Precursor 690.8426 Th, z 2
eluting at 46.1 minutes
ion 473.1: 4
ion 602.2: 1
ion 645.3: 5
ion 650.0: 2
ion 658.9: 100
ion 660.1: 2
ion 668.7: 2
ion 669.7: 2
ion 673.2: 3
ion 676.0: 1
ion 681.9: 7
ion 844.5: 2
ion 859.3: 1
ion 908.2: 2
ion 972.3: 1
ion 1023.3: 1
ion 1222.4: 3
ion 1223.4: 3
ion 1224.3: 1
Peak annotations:
473.1 → b2 +[+229.1629]-QD
602.2 → b3 +E
673.2 → b4 +A
859.3 → b5 +W
972.3 → b6 +I
645.3 → a4
681.9 → precursor-H2O++
Call: [+229.1629]-QDEAWIM[+15.9949]SR
Match confidence: 0.90
Mods: a TMT 6/10/11-plex tag on the N-terminus and oxidation on M7; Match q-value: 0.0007; Source protein: Trinucleotide repeat-containing gene 6C protein (TNRC6C, Q9HCJ0); Taxon: Homo sapiens; Residues whose order the peaks leave open: Q1-D2, M7-R9

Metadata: Source species: Homo sapiens. Conditions of this sample: strain: WM3918; material: melanoma cells; genotype: CRKL overexpression; extract: anti-V5 immunoprecipitation; multiplexed groups: V5-tagged CRKL bait (6 replicates) and untagged CRKL control (5 replicates). The peptides come from proteins digested with trypsin. Instrument used: Orbitrap Fusion Lumos. Fragmentation used: CID. Low-resolution MS/MS; allow 0.5 m/z on fragment masses.